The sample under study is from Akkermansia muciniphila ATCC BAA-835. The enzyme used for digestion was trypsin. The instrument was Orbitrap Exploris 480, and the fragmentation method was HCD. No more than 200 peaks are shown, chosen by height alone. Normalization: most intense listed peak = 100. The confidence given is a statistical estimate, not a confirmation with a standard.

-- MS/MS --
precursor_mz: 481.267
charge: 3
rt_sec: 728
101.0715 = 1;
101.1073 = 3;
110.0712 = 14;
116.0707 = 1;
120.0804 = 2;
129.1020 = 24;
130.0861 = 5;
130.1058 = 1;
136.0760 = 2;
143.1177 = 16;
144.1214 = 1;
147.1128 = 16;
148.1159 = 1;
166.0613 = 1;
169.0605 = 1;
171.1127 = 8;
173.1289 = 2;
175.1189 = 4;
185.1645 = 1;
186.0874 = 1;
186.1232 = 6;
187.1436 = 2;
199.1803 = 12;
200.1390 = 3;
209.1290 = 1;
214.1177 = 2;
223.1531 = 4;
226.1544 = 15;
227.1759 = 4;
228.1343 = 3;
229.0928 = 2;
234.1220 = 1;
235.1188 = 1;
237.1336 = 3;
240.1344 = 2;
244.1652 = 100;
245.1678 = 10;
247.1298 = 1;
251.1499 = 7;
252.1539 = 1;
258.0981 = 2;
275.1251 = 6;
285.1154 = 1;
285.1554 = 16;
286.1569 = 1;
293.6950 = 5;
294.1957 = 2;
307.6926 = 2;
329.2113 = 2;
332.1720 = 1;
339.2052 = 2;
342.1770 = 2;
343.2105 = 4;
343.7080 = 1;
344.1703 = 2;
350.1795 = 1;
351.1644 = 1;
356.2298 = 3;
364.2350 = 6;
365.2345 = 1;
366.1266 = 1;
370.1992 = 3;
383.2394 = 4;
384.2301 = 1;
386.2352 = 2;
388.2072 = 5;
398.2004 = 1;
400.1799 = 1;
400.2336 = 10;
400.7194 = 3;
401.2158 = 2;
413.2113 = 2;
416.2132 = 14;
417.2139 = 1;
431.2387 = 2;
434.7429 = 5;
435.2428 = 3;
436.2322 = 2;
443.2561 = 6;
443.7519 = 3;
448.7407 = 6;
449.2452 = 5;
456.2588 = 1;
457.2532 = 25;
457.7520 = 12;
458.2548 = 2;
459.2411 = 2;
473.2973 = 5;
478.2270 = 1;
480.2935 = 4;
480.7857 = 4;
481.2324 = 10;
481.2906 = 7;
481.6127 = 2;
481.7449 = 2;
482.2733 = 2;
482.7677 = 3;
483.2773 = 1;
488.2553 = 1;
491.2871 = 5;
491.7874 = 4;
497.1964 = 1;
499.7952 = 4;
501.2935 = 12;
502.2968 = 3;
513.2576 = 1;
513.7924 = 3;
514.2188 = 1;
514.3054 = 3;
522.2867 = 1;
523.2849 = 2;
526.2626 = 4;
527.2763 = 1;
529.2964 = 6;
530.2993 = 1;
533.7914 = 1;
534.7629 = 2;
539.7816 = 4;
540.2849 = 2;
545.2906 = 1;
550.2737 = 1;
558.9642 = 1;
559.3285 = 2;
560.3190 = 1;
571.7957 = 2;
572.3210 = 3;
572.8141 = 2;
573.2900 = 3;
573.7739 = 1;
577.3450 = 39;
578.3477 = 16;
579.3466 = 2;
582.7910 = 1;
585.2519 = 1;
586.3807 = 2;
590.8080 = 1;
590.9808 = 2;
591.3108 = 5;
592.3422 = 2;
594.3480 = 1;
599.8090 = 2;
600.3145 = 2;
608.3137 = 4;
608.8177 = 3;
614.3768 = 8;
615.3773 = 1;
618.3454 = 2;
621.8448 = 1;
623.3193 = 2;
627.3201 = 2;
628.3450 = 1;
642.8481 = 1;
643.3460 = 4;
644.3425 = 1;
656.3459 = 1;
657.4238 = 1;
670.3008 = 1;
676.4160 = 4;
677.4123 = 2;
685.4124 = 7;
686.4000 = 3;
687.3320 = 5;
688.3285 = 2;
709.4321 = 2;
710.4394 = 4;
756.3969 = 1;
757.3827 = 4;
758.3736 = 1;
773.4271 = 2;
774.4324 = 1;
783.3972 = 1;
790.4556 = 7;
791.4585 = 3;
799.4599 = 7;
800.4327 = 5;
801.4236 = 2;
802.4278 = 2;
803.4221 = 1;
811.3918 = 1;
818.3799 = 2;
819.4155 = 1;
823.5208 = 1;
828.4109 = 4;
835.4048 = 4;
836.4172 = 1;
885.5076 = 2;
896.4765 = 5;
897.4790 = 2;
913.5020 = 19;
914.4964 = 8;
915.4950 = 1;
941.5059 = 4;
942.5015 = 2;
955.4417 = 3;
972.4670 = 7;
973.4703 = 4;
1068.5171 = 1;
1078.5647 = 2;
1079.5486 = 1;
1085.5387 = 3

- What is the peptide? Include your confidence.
  ILHHLANNIGDPK
Conf.: 0.99
Competing matches: none

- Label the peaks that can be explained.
  101.11 (immonium K), 110.07 (immonium H), 129.10 (y1-H2O), 130.09 (y1-NH3), 130.11 (y1-H2O M+1), 147.11 (y1), 148.12 (y1 M+1), 186.09 (AN internal), 199.18 (a2), 200.14 (NI-CO internal), 226.15 (y2-H2O), 227.18 (b2), 228.13 (NI internal), 229.09 (NN internal), 244.17 (y2), 245.17 (y2 M+1), 247.13 (HH-CO internal), 251.15 (b4^2), 275.13 (HH internal), 307.69 (b5^2), 342.18 (NNI internal), 343.21 (b6^2), 364.24 (b3), 365.23 (b3 M+1), 388.21 (LHH internal), 398.20 (y4-H2O), 400.18 (NIGD internal), 400.23 (b7^2), 413.21 (LANN internal), 416.21 (y4), 417.21 (y4 M+1), 436.23 (HLAN internal), 448.74 (b8-NH3^2), 449.25 (b8-NH3^2 M+1), 457.25 (b8^2), 457.75 (b8^2 M+1), 458.25 (b8^2 M+2), 473.30 (a4), 501.29 (b4), 502.30 (b4 M+1), 513.79 (b9^2), 529.30 (y5), 530.30 (y5 M+1), 533.79 (b10-NH3^2), 539.78 (y10^2), 540.28 (y10^2 M+1), 586.38 (a5), 590.81 (b11-H2O^2), 591.31 (b11-NH3^2), 608.31 (y11^2), 608.82 (y11^2 M+1), 614.38 (b5), 615.38 (b5 M+1), 643.35 (y6), 656.35 (y12-NH3^2), 657.42 (a6), 685.41 (b6), 757.38 (y7), 799.46 (b7), 811.39 (y8-NH3), 828.41 (y8), 885.51 (a8), 896.48 (b8-NH3), 897.48 (b8-NH3 M+1), 913.50 (b8), 941.51 (y9), 942.50 (y9 M+1), 1078.56 (y10)
Probable second peptide in the scan: GLNVPPHVK, charge 2, m/z 480.79; its peaks: 171.11 (b2), 285.16 (b3), 383.24 (y3), 480.29 (y4), 577.35 (y5), 676.42 (y6), 790.46 (y7)